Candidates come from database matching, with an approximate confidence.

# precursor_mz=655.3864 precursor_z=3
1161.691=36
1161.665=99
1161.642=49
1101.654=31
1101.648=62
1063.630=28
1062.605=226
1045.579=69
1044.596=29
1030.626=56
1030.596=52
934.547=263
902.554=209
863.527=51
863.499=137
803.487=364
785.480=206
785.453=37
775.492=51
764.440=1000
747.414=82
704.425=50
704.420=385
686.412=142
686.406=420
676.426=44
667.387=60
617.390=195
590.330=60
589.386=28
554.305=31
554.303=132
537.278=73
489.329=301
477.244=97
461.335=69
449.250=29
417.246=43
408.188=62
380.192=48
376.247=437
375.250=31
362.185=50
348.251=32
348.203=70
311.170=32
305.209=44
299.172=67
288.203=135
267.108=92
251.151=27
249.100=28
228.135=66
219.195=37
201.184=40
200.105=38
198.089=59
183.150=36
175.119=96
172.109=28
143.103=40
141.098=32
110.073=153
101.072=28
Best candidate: [+304.2054]-ALQSVVQAVPLHELR 0.99
Theoretical neutral mass: 1963.1521 Da
Error: -7.5 ppm
Bonds covered: 14 of 14
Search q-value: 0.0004
Protein: 26S proteasome non-ATPase regulatory subunit 5 (Psmd5, Q8BJY1)
Order taken from the database: none
Fragment annotation: y6 (764.440), b1 (376.247), b5 (803.487), b2 (489.329), y8 (934.547), y9 (1062.605), b6 (902.554), b5-18 (785.480), b3 (617.390), imm(H) (110.073), b4-18 (686.412), y7 (863.499), y2 (288.203), y10 (1161.665), int PLHE (477.244), y1 (175.119), int HE (267.108), y6-17 (747.414), y4-17 (537.278), int PLH (348.203), y9-17 (1045.579), a2 (461.335), int VQA (299.172), int VQ (228.135), y5 (667.387), int PLHEL (590.330), b7 (1030.626), a5 (775.492), b4 (704.425), int LHE-18 (362.185), int LHE (380.192), a4 (676.426), y3 (417.246), a1 (348.251), b8 (1101.654), y4 (554.305), y9-18 (1044.596), imm(Q) (101.072), a3 (589.386), int LH (251.151)

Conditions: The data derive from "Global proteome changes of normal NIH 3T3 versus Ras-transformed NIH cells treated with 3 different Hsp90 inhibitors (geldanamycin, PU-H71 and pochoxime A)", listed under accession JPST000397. The sample material stems from Mus musculus. The sample: material: cultured fibroblast cells; time: 24 h treatment; medium: DMEM with 10% fetal bovine serum; mixed in run: normal NIH-3T3 and Ras-transformed NIH-3T3 cells treated with vehicle (DMSO), geldanamycin, PU-H71 or pochoxime A. The protease here was trypsin. Instrument of acquisition: TripleTOF 5600.